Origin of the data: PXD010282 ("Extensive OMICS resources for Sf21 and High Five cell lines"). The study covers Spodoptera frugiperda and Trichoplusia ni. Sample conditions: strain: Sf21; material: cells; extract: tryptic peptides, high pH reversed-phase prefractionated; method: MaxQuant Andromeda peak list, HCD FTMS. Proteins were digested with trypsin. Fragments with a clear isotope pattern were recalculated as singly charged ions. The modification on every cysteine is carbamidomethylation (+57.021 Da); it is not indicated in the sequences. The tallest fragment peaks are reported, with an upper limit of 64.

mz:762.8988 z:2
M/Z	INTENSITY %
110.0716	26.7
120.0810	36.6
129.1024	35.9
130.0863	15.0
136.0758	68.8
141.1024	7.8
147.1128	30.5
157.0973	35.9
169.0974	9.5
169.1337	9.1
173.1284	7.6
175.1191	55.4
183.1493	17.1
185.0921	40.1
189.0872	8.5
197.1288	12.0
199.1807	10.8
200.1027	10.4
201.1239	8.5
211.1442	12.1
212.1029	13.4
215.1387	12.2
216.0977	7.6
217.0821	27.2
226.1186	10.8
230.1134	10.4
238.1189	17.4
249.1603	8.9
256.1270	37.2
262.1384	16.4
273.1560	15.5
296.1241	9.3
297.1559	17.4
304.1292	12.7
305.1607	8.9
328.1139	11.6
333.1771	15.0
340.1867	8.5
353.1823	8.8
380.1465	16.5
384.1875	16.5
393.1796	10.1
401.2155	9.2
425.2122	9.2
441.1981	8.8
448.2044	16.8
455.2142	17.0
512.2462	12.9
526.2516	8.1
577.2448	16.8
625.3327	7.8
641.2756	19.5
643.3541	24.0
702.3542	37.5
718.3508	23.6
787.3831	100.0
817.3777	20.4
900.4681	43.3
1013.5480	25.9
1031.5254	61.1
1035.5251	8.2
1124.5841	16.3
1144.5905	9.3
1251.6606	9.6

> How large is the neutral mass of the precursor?
Mass (neutral) 1523.783 Da, computed as (m/z − 1.00728) × 2.

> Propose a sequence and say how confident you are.
SPAQQILPIEDADK
Confidence in the match: 0.99

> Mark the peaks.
{"787.3831": "y7", "900.4681": "y8", "185.0921": "b2", "256.1270": "b3", "129.1024": "y1-H2O", "157.0973": "a2", "147.1128": "y1", "1013.5480": "y9", "641.2756": "internal PIEDAD", "238.1189": "b3-H2O", "297.1559": "internal PAQ", "455.2142": "internal PIED", "448.2044": "y4", "577.2448": "y5", "384.1875": "b4", "262.1384": "y2", "1124.5841": "y10-NH3", "333.1771": "y3", "130.0863": "y1-NH3", "512.2462": "b5", "1251.6606": "y11-H2O", "425.2122": "internal PAQQ", "340.1867": "internal PIE", "526.2516": "internal PIEDA", "625.3327": "b6"}

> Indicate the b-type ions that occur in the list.
b2, b3, b4, b5 and b6.

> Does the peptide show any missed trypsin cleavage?
No.

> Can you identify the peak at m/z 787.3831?
The ion observed at m/z 787.3831 is y7. It represents the last 7 residues (PIEDADK), charge 1+.